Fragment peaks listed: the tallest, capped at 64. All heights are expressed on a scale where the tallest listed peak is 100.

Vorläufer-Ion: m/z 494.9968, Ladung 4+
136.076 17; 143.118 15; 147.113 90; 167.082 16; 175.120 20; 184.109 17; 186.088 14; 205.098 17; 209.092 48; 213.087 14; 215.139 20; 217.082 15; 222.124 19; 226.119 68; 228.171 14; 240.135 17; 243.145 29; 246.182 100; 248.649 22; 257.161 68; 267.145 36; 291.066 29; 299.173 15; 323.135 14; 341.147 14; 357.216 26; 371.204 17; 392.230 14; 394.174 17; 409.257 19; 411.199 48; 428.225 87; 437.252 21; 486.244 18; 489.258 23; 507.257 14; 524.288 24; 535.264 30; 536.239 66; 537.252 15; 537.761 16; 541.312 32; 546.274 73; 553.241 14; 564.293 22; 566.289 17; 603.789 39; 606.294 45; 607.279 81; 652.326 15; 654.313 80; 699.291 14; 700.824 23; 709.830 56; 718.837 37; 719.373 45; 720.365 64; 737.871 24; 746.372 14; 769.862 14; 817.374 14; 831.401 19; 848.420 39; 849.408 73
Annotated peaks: 147.113: y1, 246.182: y2, 606.294: y5, 719.373: y6, 848.420: y7, 546.274: y9 2+, 603.789: y10 2+, 654.313: y11 2+, 718.837: y12 2+, 243.145: b2, 371.204: b3, 428.225: b4, 541.312: b5, 228.171: y2-H2O, 357.216: y3-H2O, 831.401: y7-NH3, 537.761: y9-NH3 2+, 709.830: y12-H2O 2+, 226.119: b2-NH3, 411.199: b4-NH3, 524.288: b5-NH3, 186.088: int QG, 217.082: int TD, 257.161: int KQ, 299.173: int QGL
Best match: NKQGLETDN(deam)KELAC(cam)EVK (prob. 70%)

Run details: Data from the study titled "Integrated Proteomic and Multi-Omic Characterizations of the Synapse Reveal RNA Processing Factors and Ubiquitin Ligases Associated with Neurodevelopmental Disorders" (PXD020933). Species in the dataset: Homo sapiens and Mus musculus. PSD fractionation (sucrose/Triton/deoxycholate) or antibody immunoprecipitation from cortex lysate; SDS-PAGE, gel slices trypsin-digested, peptides extracted, stage-tip desalting; nanoLC (EASY-nLC1200) on Q Exactive Plus Orbitrap. Sample conditions: material: cortex; genotype: wild type; treatment: immunoprecipitation with anti-CUL3; time: adult; extract: immunoprecipitate. The digestion used trypsin. Precursor fragmentation: HCD.